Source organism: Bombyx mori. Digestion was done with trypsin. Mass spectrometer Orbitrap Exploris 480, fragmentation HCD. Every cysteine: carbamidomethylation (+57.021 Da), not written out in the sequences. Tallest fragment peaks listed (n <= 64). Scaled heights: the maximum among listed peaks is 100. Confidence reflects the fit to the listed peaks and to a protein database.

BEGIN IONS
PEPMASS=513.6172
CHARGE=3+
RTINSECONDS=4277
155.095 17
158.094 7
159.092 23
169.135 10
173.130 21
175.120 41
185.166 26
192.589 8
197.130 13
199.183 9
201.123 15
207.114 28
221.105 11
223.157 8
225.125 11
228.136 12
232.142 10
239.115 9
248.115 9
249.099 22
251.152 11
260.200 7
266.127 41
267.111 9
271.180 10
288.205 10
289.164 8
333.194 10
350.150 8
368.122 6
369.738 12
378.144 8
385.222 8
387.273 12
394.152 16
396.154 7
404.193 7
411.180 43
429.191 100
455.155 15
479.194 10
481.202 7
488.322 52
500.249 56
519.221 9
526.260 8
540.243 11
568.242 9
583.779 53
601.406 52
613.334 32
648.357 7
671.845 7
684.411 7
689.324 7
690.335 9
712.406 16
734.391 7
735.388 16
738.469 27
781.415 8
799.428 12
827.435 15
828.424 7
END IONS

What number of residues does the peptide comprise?
A total of 13 residues.

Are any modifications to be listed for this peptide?
None.

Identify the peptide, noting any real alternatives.
RLDDLVSHDDIIK - 90%

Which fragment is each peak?
260.200 is y2 +IK | 827.435 is y7 | 385.222 is b3 +RLD | 500.249 is b4 +D | 613.334 is b5 +L | 712.406 is b6 +V | 799.428 is b7 +S | 526.260 is b9++ +HD | 583.779 is b10++ +D | 781.415 is b7-H2O | 684.411 is a6

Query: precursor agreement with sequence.
The calculated m/z equals 513.6106; accordingly, the error equals +12.8 ppm.

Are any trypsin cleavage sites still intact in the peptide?
1 in total, after R1.

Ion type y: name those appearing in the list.
y2 and y7.